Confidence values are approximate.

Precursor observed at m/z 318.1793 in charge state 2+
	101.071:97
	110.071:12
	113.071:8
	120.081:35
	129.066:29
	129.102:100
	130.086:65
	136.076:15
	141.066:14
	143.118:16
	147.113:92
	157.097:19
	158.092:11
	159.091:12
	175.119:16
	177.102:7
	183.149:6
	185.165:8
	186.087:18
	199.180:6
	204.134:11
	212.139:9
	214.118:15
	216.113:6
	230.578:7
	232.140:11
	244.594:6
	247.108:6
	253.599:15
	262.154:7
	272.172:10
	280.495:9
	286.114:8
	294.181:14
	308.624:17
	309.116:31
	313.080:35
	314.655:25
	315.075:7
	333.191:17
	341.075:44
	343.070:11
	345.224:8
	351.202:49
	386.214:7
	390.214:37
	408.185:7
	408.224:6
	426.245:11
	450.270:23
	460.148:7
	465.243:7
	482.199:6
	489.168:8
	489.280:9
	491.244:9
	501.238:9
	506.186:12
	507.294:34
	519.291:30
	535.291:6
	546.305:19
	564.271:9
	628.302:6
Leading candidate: AGVFGGK
Confidence: 80%
Assignments: 101.071 a2+, 120.081 immonium F, 129.066 b2+, 129.102 y1-H2O+, 130.086 y1-NH3+, 147.113 y1+, 204.134 y2+, 390.214 y4-H2O+, 408.224 y4+, 507.294 y5+

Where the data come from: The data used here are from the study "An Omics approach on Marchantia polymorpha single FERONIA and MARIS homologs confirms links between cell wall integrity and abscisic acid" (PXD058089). Sample from Marchantia polymorpha. Recorded for this sample: run type: fraction series; material: thallus with rhizoids; pooled conditions: Tak-1, Tak-2, Mpfer-1, Mpmri-1; extract: strong cation exchange fractionation; fraction: SCX fraction 7. Digestion: trypsin. MS2 spectra: HCD, acquired on Q Exactive Plus.